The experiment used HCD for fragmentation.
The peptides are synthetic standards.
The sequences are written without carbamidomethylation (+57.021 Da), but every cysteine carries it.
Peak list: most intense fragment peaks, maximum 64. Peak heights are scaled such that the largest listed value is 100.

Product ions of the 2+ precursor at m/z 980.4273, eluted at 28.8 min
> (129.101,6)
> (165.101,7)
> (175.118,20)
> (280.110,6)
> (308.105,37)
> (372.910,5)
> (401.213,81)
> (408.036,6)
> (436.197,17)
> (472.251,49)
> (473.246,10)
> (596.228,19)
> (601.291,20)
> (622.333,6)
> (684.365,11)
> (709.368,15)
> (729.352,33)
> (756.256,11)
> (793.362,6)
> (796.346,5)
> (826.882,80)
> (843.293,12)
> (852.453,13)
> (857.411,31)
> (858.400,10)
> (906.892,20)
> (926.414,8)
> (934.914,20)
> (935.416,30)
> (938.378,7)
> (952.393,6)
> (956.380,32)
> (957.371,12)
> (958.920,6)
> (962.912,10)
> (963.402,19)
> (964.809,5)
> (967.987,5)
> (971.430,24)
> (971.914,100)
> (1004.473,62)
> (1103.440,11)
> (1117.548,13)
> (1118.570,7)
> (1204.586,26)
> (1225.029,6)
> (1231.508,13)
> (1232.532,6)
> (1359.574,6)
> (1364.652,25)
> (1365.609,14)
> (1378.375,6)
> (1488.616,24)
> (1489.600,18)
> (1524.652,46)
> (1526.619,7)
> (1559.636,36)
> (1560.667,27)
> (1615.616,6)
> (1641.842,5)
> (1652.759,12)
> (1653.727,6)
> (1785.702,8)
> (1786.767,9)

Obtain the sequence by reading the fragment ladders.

Taking the precursor at m/z 980.4273 with its charge of 2+, we get a neutral mass of 1958.840 Da.

y ions: C-terminus first, starting mass water plus a proton (19.018):
y1 175.118: +156.100 = R
y3 401.213: +226.095 = maybe E + P; order not shown
y4 472.251: +71.038 = A
y5 601.291: +129.040 = E
y6 729.352: +128.061 = Q
y7 857.411: +128.059 = Q
y8 1004.473: +147.062 = F
y9 1117.548: +113.075 = L/I
y10 1204.586: +87.038 = S
y12 1524.652: +320.066 = possibly C(+57.02) + C(+57.02)
y13 1652.759: +128.107 = K
From: last y ion; to: whole peptide (MH+); difference: 307.09 = maybe C(+57.02) + F; order not shown

Stepping through the b ions from the N-terminus, beginning from a proton (1.007):
b2 308.105: +307.098 = maybe C(+57.02) + F; order not shown
b3 436.197: +128.092 = K
b4 596.228: +160.031 = C(+57.02)
b5 756.256: +160.028 = C(+57.02)
b6 843.293: +87.037 = S
b7 956.380: +113.087 = L/I
b8 1103.440: +147.060 = F
b9 1231.508: +128.068 = Q
b10 1359.574: +128.066 = Q
b11 1488.616: +129.042 = E
b12 1559.636: +71.020 = A
Last b ion to MH+ minus water: 382.20 = a gap (residues unknown)

Reading, N- to C-terminus: [307.098 Da]KCCSLFQQEA[226.095 Da]R (unresolved stretches are given as masses). I and L are not distinguished.

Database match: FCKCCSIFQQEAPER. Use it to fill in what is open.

- FC(cam): calculated 307.099, observed 307.098
- PE: calculated 226.095, observed 226.095
Peptide mass: 1958.844 Da (calculated).

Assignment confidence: 99%
Fragment assignments: y1 = 175.12, a2 = 280.11, b2 = 308.11, y3 = 401.21, b3 = 436.20, y4 = 472.25, b4 = 596.23, y5 = 601.29, y6 = 729.35, b5 = 756.26, y13 2+ = 826.88, b6 = 843.29, y7 = 857.41, y14 2+ = 906.89, b7-H2O = 938.38, b7 = 956.38, p-H2O 2+ = 971.43, p-NH3 2+ = 971.91, y8 = 1004.47, b8 = 1103.44, y9 = 1117.55, y10 = 1204.59, b9 = 1231.51, b10 = 1359.57, y11 = 1364.65, b11 = 1488.62, y12 = 1524.65, b12 = 1559.64, y13 = 1652.76